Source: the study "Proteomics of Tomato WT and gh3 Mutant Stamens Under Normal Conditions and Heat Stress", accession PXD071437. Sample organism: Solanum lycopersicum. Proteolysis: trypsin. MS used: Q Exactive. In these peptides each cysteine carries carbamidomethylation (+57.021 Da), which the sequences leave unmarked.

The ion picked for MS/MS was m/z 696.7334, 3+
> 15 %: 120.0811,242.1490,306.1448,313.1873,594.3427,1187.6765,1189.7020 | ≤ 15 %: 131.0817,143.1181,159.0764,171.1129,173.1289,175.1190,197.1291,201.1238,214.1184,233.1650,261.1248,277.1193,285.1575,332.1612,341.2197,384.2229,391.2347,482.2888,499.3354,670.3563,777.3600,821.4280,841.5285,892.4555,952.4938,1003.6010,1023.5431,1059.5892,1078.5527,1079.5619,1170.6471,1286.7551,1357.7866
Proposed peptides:
#1 SAFLAAAVAVPSYLLDRPVK: 0.90
Modifications: none | Intensity explained: 72% | Bonds covered: 7 of 19 | Protein match: FAD-binding PCMH-type domain-containing protein (LOC101252744, A0A3Q7IYN3) | Position in protein: 772-791 | Measured neutral mass: 2087.178 Da | Order not fixed by the main ion series: S1-A2, L4-V8, P11-S12, Y13-D16, R17-K20
What each peak is:
120.08 → F immonium
131.08 → a2
143.12 → int. AV-CO
159.08 → b2
171.11 → int. AV
197.13 → int. VP
214.12 → int. AAA
242.15 → int. AAV
306.14 → b3
313.19 → int. AAAV
341.22 → int. AVAV
499.34 → y4
594.34 → y10++
1003.60 → y8
1170.65 → y10-NH3
1187.68 → y10
1286.76 → y11
1357.79 → y12